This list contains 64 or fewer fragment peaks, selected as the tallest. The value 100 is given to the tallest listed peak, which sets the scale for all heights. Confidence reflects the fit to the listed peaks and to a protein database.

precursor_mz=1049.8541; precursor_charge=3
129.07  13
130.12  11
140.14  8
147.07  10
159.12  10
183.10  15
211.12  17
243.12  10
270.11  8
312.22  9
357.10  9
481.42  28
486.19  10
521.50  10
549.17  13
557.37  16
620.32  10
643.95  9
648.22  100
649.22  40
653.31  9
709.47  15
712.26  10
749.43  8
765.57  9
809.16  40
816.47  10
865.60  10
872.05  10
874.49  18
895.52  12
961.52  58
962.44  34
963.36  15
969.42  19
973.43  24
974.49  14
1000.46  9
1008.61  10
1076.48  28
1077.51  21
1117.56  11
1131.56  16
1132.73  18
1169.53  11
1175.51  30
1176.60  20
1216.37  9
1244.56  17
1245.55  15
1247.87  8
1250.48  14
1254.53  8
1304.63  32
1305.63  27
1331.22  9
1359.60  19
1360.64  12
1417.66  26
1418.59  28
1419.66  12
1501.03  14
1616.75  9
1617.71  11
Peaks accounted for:
y1 147.07
y6 749.43
y8 961.52
y8++ 481.42
y9 1076.48
y10 1175.51
y11 1304.63
y12 1417.66
y12++ 709.47
y17++ 1008.61
b4 549.17
b5 648.22
b7 874.49
b8 973.43
b10 1131.56
b11 1244.56
b12 1359.60
b14 1616.75
b14++ 809.16
b15++ 865.60
b26++ 1501.03
y2-NH3 243.12
a5 620.32
a1 or y1-H2O 129.07
y22++ or b22++ 1250.48
b5 isotope 649.22
y8 isotope 962.44
b8 isotope 974.49
y9 isotope 1077.51
y10 isotope 1176.60
b11 isotope 1245.55
y11 isotope 1305.63
b12 isotope 1360.64
y12 isotope 1418.59
b14 isotope 1617.71
Rank 1: RDNYVPEVSALDQEIIEVDPDTKEMLK as its M+1 isotope (tentative); RDNYVPEVSALDQ[Deamidated]EIIEVDPDTKEMLK (speculative); RDN[Deamidated]YVPEVSALDQEIIEVDPDTKEMLK (speculative)
Observed mass: 3146.540 Da (M+1 peak)

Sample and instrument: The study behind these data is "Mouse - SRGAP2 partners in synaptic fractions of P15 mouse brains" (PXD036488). The material is from Mus musculus. Digest: trypsin. The instrument in this experiment was Orbitrap Fusion; ions were fragmented by HCD. Fragment m/z values are accurate only to about 0.5.